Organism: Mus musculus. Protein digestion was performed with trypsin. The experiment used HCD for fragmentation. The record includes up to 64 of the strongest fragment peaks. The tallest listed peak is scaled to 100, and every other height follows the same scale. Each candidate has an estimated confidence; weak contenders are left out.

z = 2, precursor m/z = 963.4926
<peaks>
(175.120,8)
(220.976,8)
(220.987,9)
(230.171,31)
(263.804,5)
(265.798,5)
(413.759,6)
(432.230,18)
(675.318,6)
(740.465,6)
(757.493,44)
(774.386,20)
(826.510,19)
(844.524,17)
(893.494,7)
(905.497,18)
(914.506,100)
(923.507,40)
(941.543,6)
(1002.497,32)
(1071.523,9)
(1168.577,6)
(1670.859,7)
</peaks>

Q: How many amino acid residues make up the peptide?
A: 12 residues in total.

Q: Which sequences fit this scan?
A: [TMT6plex]-SDENVLDS[Phospho]PK[TMT6plex]QR
Posterior probability: 0.99

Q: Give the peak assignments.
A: 175.120 y1, 230.171 tag ion, 432.230 b2, 675.318 b4, 740.465 y4-NH3, 757.493 y4, 774.386 b5, 826.510 y5-H3PO4, 914.506 parent-H3PO4^2, 941.543 y6-H3PO4, 1002.497 b7, 1071.523 b8-H3PO4, 1168.577 b9-H3PO4

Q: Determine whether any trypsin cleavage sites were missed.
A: 1 found, after K10.